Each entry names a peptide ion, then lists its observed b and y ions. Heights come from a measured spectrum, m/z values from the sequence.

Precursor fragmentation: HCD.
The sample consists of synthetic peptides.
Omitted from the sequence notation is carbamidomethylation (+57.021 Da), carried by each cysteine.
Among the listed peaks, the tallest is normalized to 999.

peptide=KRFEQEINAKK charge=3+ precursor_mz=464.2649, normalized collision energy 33
460.288,999 <y_4>
147.113,750 <y_1>
818.416,575 <b_6>
573.372,450 <y_5>
702.414,350 <y_6>
275.208,325 <y_2>
561.314,325 <b_4>
631.846,325 <y_10++>
409.711,275 <b_6++>
346.245,225 <y_3>
689.373,225 <b_5>
1116.580,200 <b_9>
523.275,150 <b_8++>
931.500,150 <b_7>
281.161,125 <b_4++>
1045.542,125 <b_8>
558.793,100 <b_9++>
287.190,75 <y_5++>
345.190,75 <b_5++>
466.253,75 <b_7++>
830.473,75 <y_7>
285.203,50 <b_2>

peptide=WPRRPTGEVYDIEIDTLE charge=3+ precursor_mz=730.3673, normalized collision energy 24
800.399,999 <b_13++>
964.979,689 <b_16++>
914.455,539 <b_15++>
1021.521,330 <b_17++>
856.941,320 <b_14++>
735.878,270 <b_12++>
261.145,260 <y_2>
148.060,230 <y_1>
679.336,200 <b_11++>
477.219,40 <y_4>
362.192,30 <y_3>
590.303,20 <y_5>
621.823,20 <b_10++>
540.291,10 <b_9++>

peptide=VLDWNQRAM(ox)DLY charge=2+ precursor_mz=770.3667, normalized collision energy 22
623.288,999 <b_10++>
679.830,839 <b_11++>
1327.574,390 <y_10>
213.160,240 <b_2>
1026.467,230 <y_8>
328.187,200 <b_3>
912.424,190 <y_7>
1245.568,170 <b_10>
1130.541,140 <b_9>
1212.547,140 <y_9>
664.290,130 <y_10++>
784.366,130 <y_6>
295.165,110 <y_2>
983.506,110 <b_8>
720.832,90 <y_11++>
182.081,70 <y_1>
565.774,70 <b_9++>
606.777,70 <y_9++>
514.266,60 <b_4>
557.228,60 <y_4>
628.309,50 <b_5>
410.192,40 <y_3>
756.367,40 <b_6>
1358.652,40 <b_11>
1440.658,20 <y_11>

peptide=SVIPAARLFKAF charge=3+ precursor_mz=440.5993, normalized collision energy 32
510.803,999 <y_9++>
187.108,440 <b_2>
166.086,340 <y_1>
923.546,220 <y_8>
1020.599,200 <y_9>
237.123,190 <y_2>
852.509,110 <y_7>
567.345,100 <y_10++>
462.277,80 <y_8++>
365.218,60 <y_3>
300.192,20 <b_3>
512.287,20 <y_4>
781.472,20 <y_6>
426.758,10 <y_7++>